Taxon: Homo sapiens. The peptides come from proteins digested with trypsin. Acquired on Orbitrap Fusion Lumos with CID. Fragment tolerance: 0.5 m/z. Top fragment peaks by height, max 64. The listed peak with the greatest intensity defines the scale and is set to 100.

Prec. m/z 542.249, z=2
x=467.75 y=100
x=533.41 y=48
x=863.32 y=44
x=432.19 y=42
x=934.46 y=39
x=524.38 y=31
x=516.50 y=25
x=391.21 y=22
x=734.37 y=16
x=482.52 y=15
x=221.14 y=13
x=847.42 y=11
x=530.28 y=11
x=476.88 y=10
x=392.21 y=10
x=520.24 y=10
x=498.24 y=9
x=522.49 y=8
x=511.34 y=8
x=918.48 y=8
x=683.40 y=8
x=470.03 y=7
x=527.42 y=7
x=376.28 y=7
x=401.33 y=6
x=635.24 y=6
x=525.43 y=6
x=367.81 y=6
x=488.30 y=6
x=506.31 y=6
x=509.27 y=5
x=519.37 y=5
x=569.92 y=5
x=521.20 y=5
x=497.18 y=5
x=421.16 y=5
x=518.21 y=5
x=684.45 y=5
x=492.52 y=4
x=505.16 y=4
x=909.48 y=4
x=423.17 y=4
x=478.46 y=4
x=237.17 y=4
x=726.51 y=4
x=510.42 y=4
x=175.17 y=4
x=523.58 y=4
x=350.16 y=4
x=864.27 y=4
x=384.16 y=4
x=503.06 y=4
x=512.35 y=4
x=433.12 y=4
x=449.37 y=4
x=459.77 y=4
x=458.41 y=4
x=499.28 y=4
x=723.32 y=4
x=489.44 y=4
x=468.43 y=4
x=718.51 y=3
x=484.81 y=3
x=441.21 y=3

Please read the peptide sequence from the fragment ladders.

The 2+ precursor at m/z 542.249 corresponds to a neutral mass of 1082.483 Da.

y series read C-terminus first; origin at water plus a proton (19.018):
y2 221.14: +202.12 = a mass that would fit A + M, or D + S, or T + T
y3 350.16: +129.02 = E
y4 449.37: +99.21 = V
Last y ion to MH+: 634.12 = an unresolved gap

For the b series, read from the N-terminus and start from a proton (1.007):
b2 506.31: +505.30 = a mass that would fit E + F, or E + M(+15.99), or L/I + Y, after taking off the terminal +229.16
b3 635.24: +128.93 = E
b4 734.37: +99.13 = V
b5 863.32: +128.95 = E
b6 934.46: +71.14 = A
Subtract the last b ion from the whole peptide (MH+, less water): 131.02 = M

These steps get as far as (505.30 Da)EVEAM, leaving the gaps open.

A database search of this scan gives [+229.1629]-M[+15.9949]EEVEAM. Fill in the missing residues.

505.30 = [+229.1629]-M[+15.9949]E (calculated 505.241)
Whole peptide: calculated 1082.483 Da, measured 1082.483.

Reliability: firm
Fragment ions: 221.14 = y2, 350.16 = y3, 449.37 = y4, 488.30 = b2-H2O, 506.31 = b2, 533.41 = prec-H2O++, 635.24 = b3, 734.37 = b4, 863.32 = b5, 864.27 = b5 M+1, 934.46 = b6